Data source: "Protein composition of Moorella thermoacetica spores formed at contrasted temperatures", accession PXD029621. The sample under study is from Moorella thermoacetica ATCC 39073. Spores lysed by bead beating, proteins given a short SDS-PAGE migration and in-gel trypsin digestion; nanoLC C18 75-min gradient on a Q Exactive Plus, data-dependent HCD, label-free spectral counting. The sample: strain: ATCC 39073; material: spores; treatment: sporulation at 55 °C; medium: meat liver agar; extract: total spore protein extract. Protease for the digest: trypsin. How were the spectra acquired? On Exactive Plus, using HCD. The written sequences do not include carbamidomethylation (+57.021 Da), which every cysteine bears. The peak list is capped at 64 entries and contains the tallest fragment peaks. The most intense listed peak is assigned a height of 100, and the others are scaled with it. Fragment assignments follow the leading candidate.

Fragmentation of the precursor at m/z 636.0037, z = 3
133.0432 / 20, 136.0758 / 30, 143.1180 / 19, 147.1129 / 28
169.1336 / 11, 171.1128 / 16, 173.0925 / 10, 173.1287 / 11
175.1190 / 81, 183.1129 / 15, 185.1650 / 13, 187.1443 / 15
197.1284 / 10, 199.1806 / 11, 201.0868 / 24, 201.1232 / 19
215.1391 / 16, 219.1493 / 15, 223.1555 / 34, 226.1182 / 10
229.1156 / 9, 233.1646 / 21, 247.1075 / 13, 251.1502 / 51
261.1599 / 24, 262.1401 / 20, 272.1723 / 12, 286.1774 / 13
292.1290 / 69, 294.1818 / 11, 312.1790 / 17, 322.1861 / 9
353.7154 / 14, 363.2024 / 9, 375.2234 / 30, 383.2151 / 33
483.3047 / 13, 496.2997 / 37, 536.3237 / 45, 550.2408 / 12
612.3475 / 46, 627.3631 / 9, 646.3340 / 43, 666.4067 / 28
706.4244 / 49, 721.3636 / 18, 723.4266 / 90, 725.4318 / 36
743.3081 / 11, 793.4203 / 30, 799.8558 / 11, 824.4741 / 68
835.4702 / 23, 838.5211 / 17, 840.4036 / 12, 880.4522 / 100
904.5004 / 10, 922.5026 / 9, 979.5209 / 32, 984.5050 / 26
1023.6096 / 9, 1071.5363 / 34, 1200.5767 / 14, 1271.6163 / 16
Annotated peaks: 723.4266 [y7+] | 175.1190 [y1+] | 824.4741 [y8+] | 251.1502 [b2+] | 706.4244 [b7+] | 536.3237 [b5+] | 496.2997 [y4+] | 1071.5363 [y10+] | 223.1555 [a2+] | 383.2151 [y3+] | 666.4067 [y6+] | 984.5050 [y9+] | 201.0868 [internal AE] | 835.4702 [b8+] | 133.0432 [imm. C(cam)] | 143.1180 [internal AV-CO] | 721.3636 [y14++] | 312.1790 [y2+] | 215.1391 [internal LT] | 1271.6163 [y12+] | 171.1128 [internal AV] | 187.1443 [internal LT-CO] | 353.7154 [b7++] | 1200.5767 [y11+] | 286.1774 [internal TLA] | 173.0925 [internal AE-CO] | 197.1284 [internal LT-H2O] | 322.1861 [internal LAH] | 922.5026 [b9+]
Candidates, best first: {"HLTLAVAESCTGGLLAHR": "99%"}
Modifications: only the fixed ones
Formula: C81H136N26O25S
Calculated mass: 1904.9891 Da
Precursor neutral mass: 1904.989 Da
Order not fixed by the main ion series: H1-L2, T3-L4, G13-L14